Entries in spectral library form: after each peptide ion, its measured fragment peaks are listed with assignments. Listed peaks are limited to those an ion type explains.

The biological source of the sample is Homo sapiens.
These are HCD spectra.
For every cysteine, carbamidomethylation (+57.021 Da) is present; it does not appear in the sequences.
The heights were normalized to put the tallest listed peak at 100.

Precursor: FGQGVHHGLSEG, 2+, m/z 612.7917
[
1077.509	19 <y11>
1020.496	8 <b10>
1003.468	11 <b10-NH3>
1002.488	13 <b10-H2O>
933.472	22 <b9>
905.475	10 <a9>
892.429	38 <y9>
874.419	6 <y9-H2O>
835.406	6 <y8>
820.386	11 <b8>
817.396	5 <y8-H2O>
763.365	11 <b7>
736.337	23 <y7>
735.370	4 <a7>
626.306	10 <b6>
603.787	10 <precursor-H2O++>
599.278	24 <y6>
575.276	19 <b11++>
566.271	13 <b11-H2O++>
539.258	17 <y11++>
510.754	18 <b10++>
502.242	17 <b10-NH3++>
501.746	30 <b10-H2O++>
467.239	15 <b9++>
445.231	6 <internal HHGL>
431.216	5 <internal GVHH>
410.696	11 <b8++>
390.177	7 <b4>
333.156	14 <b3>
292.114	18 <y3>
275.125	10 <internal HH>
274.104	7 <y3-H2O>
217.082	39 <internal SE>
205.098	19 <b2>
205.082	7 <y2>
199.072	6 <internal SE-H2O>
189.087	15 <internal SE-CO>
187.072	35 <y2-H2O>
186.088	8 <internal GQ>
177.102	13 <a2>
120.081	100 <F immonium>
110.072	13 <H immonium>
102.056	7 <E immonium>
101.072	33 <Q immonium>
]
Probability: 99%

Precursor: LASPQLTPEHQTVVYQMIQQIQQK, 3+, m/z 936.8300
[
1501.799	21 <b14>
1406.744	38 <y11>
1312.680	14 <y22++>
1307.675	65 <y10>
1290.660	16 <y10-NH3>
1269.170	36 <y21++>
1144.613	47 <y9>
1127.590	29 <y9-NH3>
1100.065	29 <y18++>
1091.550	14 <y18-NH3++>
1049.542	30 <y17++>
1016.552	97 <y8>
885.513	99 <y7>
772.430	100 <y6>
755.404	43 <y6-NH3>
693.390	23 <b7-H2O>
692.860	14 <b13-H2O++>
692.332	16 <internal PEHQTV>
644.372	56 <y5>
627.346	23 <y5-NH3>
516.315	58 <y4>
440.250	20 <internal PQLT>
426.237	14 <internal SPQL>
423.169	18 <internal YQM>
403.230	48 <y3>
391.198	16 <internal VYQ>
386.202	51 <y3-NH3>
385.219	46 <y3-H2O>
373.189	13 <internal QMI>
370.208	25 <internal IQQ>
339.202	34 <internal PQL>
313.151	13 <internal SPQ>
292.129	38 <internal YQ>
275.170	35 <y2>
272.160	25 <b3>
258.144	30 <y2-NH3>
257.160	19 <y2-H2O>
257.124	15 <internal QQ>
242.150	19 <internal QL>
226.118	56 <internal PQ>
185.128	64 <b2>
157.133	31 <a2>
147.113	17 <y1>
136.075	27 <Y immonium>
]
Probability: 99%

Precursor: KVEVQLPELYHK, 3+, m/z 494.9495
[
786.414	100 <y6>
697.425	14 <b6>
689.357	17 <y5>
671.350	4 <y5-H2O>
640.305	16 <internal PELYH>
584.341	42 <b5>
567.314	27 <b5-NH3>
566.330	8 <b5-H2O>
560.320	18 <y4>
468.244	10 <internal QLPE>
456.282	30 <b4>
447.235	12 <y3>
393.710	34 <y6++>
384.705	4 <y6-H2O++>
357.215	4 <b3>
357.176	11 <internal EVQ>
340.186	10 <b3-NH3>
339.203	5 <b3-H2O>
339.167	4 <internal EVQ-H2O>
301.129	4 <internal YH>
292.673	11 <b5++>
284.172	22 <y2>
266.161	13 <y2-H2O>
229.118	5 <internal VE>
228.134	4 <internal VQ>
227.102	10 <internal PE>
201.124	19 <internal VE-CO>
199.108	8 <internal PE-CO>
147.113	11 <y1>
136.076	8 <Y immonium>
130.087	4 <y1-NH3>
129.103	23 <y1-H2O>
110.072	21 <H immonium>
]
Probability: 99%

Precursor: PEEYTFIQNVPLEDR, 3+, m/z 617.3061
[
970.489	3 <y8>
842.438	16 <y7>
825.411	2 <y7-NH3>
767.325	19 <b6>
749.313	13 <b6-H2O>
629.325	100 <y5>
620.256	3 <b5>
612.299	3 <y5-NH3>
602.241	9 <b5-H2O>
532.272	10 <y4>
519.210	9 <b4>
419.189	6 <y3>
356.146	20 <b3>
290.146	14 <y2>
243.108	8 <internal QN>
242.150	6 <internal IQ>
227.103	13 <b2>
211.144	3 <internal PL>
199.108	11 <a2>
197.128	6 <internal VP>
183.149	10 <internal PL-CO>
175.119	33 <y1>
158.092	5 <y1-NH3>
136.076	14 <Y immonium>
]
Probability: 99%

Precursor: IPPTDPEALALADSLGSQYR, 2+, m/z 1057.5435
[
1903.945	23 <y18>
1806.877	2 <y17>
1705.841	4 <y16>
1590.814	49 <y15>
1493.751	2 <y14>
1364.714	6 <y13>
1293.678	8 <y12>
1180.597	13 <y11>
1109.557	10 <y10>
1005.527	3 <b10>
1001.000	100 <y19++>
996.476	10 <y9>
992.000	3 <y19-H2O++>
952.474	6 <y18++>
934.492	3 <b9>
925.439	6 <y8>
821.403	4 <b8>
810.411	15 <y7>
796.410	3 <y15++ isotope>
795.911	2 <y15++>
723.376	2 <y6>
637.284	2 <internal PPTDPE>
610.294	4 <y5>
524.272	15 <b5>
411.187	48 <internal PPTD>
314.134	5 <internal PTD>
298.140	4 <internal PEA>
296.160	3 <internal PPT>
296.125	2 <internal PTD-H2O>
278.152	2 <internal PPT-H2O>
216.098	2 <internal SQ>
211.144	24 <b2>
201.123	2 <internal SL>
199.108	2 <internal PT>
183.149	22 <a2>
175.119	8 <y1>
136.076	3 <Y immonium>
101.071	2 <Q immonium>
]
Probability: 99%